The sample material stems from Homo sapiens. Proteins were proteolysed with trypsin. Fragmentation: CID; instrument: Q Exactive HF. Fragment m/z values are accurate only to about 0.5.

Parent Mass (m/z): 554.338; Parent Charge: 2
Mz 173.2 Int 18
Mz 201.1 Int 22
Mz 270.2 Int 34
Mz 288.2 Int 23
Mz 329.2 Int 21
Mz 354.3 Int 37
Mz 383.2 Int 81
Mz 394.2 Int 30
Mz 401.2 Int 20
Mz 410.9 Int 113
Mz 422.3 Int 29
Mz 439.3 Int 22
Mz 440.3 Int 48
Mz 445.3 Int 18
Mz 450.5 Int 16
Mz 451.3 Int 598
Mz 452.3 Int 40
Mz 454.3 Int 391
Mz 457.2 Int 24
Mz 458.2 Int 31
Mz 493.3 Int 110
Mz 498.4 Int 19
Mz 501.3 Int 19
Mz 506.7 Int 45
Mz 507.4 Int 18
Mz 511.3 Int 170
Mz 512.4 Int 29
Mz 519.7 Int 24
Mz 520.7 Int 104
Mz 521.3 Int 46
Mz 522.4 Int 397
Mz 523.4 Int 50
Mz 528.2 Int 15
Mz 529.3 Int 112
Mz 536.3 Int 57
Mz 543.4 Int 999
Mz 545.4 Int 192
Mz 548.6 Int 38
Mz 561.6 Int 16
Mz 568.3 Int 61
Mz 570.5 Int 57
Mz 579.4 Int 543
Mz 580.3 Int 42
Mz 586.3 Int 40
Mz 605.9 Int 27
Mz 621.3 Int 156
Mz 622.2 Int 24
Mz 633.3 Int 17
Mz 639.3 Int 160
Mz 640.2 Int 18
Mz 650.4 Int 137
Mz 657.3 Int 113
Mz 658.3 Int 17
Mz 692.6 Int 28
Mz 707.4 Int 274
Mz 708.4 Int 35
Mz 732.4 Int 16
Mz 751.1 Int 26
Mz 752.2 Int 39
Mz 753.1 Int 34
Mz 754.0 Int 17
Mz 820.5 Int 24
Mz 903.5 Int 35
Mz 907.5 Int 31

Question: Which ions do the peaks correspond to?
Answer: 451.3 y1 +K[TMTpro]; 522.4 y2 +A; 579.4 y3 +G; 650.4 y4 +A; 707.4 y5 +G; 354.3 y5^2+; 820.5 y6 +L; 410.9 y6^2+; 907.5 y7 +S; 454.3 y7^2+; 201.1 b2 +TV; 288.2 b3 +S; 401.2 b4 +L; 458.2 b5 +G; 529.3 b6 +A; 586.3 b7 +G; 657.3 b8 +A; 270.2 b3-18; 383.2 b4-18; 440.3 b5-18; 511.3 b6-18; 568.3 b7-18; 639.3 b8-18; 173.2 a2; 545.4 precursor-18^2+; 452.3 y1 iso1; 512.4 b6-18 iso1; 523.4 y2 iso1; 580.3 y3 iso1; 640.2 b8-18 iso1; 658.3 b8 iso1; 708.4 y5 iso1

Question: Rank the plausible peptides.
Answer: TVSLGAGAK[TMTpro] 0.99

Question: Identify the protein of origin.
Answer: Nucleophosmin (NPM1, P06748), residues 46 to 54.

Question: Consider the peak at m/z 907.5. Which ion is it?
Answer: Peak m/z 907.5 -> y7: the last 7 residues (SLGAGAK), charge 1+.